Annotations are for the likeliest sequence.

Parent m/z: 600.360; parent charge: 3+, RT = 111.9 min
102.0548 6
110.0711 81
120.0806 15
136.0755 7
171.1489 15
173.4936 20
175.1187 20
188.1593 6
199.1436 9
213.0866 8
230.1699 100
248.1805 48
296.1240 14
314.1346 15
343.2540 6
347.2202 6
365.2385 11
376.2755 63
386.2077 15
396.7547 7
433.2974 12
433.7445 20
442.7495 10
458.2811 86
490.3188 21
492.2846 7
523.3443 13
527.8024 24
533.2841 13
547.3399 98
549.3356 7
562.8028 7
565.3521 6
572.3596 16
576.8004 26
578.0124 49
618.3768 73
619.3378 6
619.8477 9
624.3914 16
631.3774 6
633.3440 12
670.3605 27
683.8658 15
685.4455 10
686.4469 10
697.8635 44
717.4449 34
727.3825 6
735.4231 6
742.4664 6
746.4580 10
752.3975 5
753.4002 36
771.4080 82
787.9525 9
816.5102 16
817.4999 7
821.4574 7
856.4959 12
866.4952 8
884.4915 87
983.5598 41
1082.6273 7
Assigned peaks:
| m/z | ion |
|---|---|
| 376.28 | y1 |
| 490.32 | y2 |
| 547.34 | y3 |
| 618.38 | y4 |
| 717.44 | y5 |
| 816.51 | y6 |
| 458.28 | b1 |
| 670.36 | b3 |
| 771.41 | b4 |
| 386.21 | b4++ |
| 884.49 | b5 |
| 442.75 | b5++ |
| 983.56 | b6 |
| 492.28 | b6++ |
| 1082.63 | b7 |
| 753.40 | b4-H2O |
| 433.74 | b5-H2O++ |
| 856.50 | a5 |
| 171.15 | internal VV-CO |
| 199.14 | internal VV |
| 213.09 | internal PD |
| 296.12 | internal PDT-H2O |
| 314.13 | internal PDT |
| 230.17 | whole tag |
Likeliest peptide: [+229.1629]-K[+100.0160]PDTIVVVAGNK[+229.1629]
Estimated confidence: 90%
Next best: none
Modified residues: a TMT 6/10/11-plex tag on the N-terminus, succinylation on K1 and a TMT 6/10/11-plex tag on K12; Calculated monoisotopic mass: 1798.0606 Da; Intensity explained: 60%; Bonds covered: 10 of 11; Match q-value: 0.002; Neutral mass: 1798.058 Da; Order not fixed by the main ion series: P2-D3

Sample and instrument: Sample origin: Sus scrofa domesticus. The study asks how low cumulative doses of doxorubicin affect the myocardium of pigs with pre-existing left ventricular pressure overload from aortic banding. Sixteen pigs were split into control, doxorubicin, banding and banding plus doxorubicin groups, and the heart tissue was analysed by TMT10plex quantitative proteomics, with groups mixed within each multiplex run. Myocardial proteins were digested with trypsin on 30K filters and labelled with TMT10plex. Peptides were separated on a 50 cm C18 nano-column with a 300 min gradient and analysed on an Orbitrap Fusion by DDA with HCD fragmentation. Conditions of this sample: strain: Large White; material: myocardial tissue. Proteins were proteolysed with trypsin. Instrument = Orbitrap Fusion; fragmentation = HCD.